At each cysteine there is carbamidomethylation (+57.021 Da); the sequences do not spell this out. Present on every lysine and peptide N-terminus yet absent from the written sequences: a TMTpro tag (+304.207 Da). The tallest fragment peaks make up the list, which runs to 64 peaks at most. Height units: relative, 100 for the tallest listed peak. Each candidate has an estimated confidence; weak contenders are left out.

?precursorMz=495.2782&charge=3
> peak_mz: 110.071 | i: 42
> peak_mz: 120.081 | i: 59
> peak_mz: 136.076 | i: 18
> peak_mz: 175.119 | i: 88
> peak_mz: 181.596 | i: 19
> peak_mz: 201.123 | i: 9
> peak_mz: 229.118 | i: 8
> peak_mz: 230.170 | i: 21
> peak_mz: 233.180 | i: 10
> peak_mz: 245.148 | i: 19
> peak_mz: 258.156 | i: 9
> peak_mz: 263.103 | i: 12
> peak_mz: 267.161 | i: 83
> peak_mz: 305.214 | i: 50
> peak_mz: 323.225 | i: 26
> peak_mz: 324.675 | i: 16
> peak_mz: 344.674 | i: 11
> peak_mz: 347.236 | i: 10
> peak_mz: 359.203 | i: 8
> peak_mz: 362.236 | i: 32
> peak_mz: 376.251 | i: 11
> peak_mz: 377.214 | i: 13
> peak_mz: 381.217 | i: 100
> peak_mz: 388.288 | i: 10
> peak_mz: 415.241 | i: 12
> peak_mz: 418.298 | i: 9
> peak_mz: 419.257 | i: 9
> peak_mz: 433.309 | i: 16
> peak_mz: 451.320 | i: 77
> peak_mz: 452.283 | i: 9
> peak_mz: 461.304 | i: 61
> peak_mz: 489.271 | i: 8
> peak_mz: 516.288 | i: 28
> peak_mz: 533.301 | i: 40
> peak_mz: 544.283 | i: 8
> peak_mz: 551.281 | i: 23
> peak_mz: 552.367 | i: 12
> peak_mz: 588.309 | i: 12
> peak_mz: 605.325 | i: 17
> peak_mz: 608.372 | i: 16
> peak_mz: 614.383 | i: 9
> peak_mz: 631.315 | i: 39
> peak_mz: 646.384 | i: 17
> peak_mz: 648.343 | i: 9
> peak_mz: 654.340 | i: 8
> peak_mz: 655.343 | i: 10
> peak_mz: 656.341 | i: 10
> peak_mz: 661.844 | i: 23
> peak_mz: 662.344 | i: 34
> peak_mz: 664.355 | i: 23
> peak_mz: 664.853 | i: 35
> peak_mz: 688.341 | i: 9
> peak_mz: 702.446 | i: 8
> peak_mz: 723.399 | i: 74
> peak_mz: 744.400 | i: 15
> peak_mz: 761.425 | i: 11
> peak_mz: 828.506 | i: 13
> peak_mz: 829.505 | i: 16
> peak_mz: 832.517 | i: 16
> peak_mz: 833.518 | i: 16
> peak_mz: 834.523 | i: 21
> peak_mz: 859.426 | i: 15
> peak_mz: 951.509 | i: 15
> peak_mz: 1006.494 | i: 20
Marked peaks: 175.119 -> y1 +R, 267.161 -> y4++ +TTR, 648.343 -> y5 +D, 324.675 -> y5++, 761.425 -> y6 +L, 381.217 -> y6++, 362.236 -> b1 +G, 461.304 -> b2 +V, 608.372 -> b3 +F, 723.399 -> b4 +D, 951.509 -> b6 +LD, 415.241 -> y3-NH3, 516.288 -> y4-NH3, 258.156 -> y4-H2O++, 631.315 -> y5-NH3, 744.400 -> y6-NH3, 859.426 -> y7-NH3, 1006.494 -> y8-NH3, 433.309 -> a2, 489.271 -> prec-H2O+++, 201.123 -> DL-CO internal, 229.118 -> DL internal, 263.103 -> FD internal, 359.203 -> TTR internal, 120.081 -> immonium F, 305.214 -> whole tag
Match: GVFDLDTTRR (secure)
PTMs: only the fixed ones
Elemental formula: C58[13C]7H107N17[15N]2O20
Error: +0.8 ppm
Intensity explained: 54%
Protein match: Probable imidazolonepropionase (Amdhd1, Q9DBA8)
Species: Mus musculus
Neutral mass: 1482.813 Da

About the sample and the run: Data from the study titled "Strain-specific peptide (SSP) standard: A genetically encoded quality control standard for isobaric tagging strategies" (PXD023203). The sample was obtained from Mus musculus. Sample conditions: material: liver; mixed channels: liver from 8 mouse strains (129S1/SvImJ, A/J, C57BL/6J, CAST/EiJ, NOD/ShiLtJ, NZO/HlLtJ, PWK/PhJ, WSB/EiJ). Digestion enzyme: trypsin. Precursors were fragmented using HCD; instrument: Orbitrap Eclipse.